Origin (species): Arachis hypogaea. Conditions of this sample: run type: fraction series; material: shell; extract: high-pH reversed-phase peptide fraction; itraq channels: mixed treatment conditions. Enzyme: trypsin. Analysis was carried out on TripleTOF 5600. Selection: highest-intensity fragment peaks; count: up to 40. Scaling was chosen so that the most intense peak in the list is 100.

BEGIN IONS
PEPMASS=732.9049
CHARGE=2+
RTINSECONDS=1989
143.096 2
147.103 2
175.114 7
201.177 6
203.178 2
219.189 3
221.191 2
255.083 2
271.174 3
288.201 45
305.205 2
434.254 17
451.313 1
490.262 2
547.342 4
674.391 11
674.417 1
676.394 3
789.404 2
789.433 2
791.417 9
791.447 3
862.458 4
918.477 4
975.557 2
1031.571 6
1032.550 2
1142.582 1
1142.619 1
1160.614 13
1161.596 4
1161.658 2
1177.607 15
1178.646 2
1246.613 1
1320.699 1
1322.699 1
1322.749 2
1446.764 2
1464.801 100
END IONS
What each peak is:
288.201,y2
490.262,y4
674.391,y6
789.404,y7
918.477,y8
434.254,b1
547.342,b2
676.394,b3
791.417,b4
862.458,b5
1177.607,b8
271.174,y2-NH3
1464.801,p
Peptide candidates:
* (itraq8)-EIEDAISDLR (prob. 99%)
Theoretical neutral mass: 1463.7774 Da
Error: +12.1 ppm
Share of listed intensity explained: 74%
Precursor neutral mass: 1463.795 Da